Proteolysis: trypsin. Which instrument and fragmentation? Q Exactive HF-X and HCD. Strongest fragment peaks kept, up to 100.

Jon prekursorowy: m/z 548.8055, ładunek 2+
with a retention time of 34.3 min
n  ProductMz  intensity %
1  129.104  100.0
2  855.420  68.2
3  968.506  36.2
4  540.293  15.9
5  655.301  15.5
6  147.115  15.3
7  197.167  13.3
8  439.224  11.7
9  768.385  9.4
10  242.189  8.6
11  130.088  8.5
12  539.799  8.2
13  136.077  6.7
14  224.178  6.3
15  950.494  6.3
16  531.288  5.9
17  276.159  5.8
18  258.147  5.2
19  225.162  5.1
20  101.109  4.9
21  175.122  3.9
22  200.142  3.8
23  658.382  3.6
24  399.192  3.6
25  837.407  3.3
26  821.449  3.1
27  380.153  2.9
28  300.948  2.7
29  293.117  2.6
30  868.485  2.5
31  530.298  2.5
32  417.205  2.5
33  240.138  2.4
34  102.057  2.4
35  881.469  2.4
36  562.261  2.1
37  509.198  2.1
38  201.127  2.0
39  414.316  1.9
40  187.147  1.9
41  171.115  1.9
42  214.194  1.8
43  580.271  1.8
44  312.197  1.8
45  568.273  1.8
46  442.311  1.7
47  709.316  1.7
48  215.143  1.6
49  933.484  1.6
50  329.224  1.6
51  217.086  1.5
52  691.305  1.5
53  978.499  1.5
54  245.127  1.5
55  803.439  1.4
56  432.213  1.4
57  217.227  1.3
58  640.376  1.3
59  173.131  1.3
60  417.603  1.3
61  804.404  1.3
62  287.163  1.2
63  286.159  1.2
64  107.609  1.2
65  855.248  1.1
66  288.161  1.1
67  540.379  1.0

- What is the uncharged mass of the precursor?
  1095.596 Da, which is the difference m/z − 1.00728 multiplied by 2.

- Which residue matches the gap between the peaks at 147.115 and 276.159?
  The step is 129.044; glutamate (E) has residue mass 129.043 and matches it.

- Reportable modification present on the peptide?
  Negative.

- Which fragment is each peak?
  147.115 (y1+ +K); 276.159 (y2+ +E); 439.224 (y3+ +Y); 568.273 (y4+ +E); 655.301 (y5+ +S); 768.385 (y6+ +I); 855.420 (y7+ +S); 968.506 (y8+ +L); 242.189 (b2+ +KL); 329.224 (b3+ +S); 442.311 (b4+ +I); 658.382 (b6+ +SE); 821.449 (b7+ +Y); 950.494 (b8+ +E); 129.104 (y1-H2O+); 130.088 (y1-NH3+); 258.147 (y2-H2O+); 837.407 (y7-H2O+); 224.178 (b2-H2O+); 225.162 (b2-NH3+); 312.197 (b3-NH3+); 640.376 (b6-H2O+); 803.439 (b7-H2O+); 101.109 (a1+); 214.194 (a2+); 539.799 (precursor-H2O++); 540.293 (precursor-NH3++); 173.131 (internal LS-CO); 201.127 (internal LS); 217.086 (internal SE); 288.161 (internal SIS); 293.117 (internal EY); 380.153 (internal SEY); 417.205 (internal SISE); 102.057 (imm(E)); 136.077 (imm(Y))

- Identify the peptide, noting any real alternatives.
  1. KLSISEYEK	firm

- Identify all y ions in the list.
  y1, y2, y3, y4, y5, y6, y7 and y8.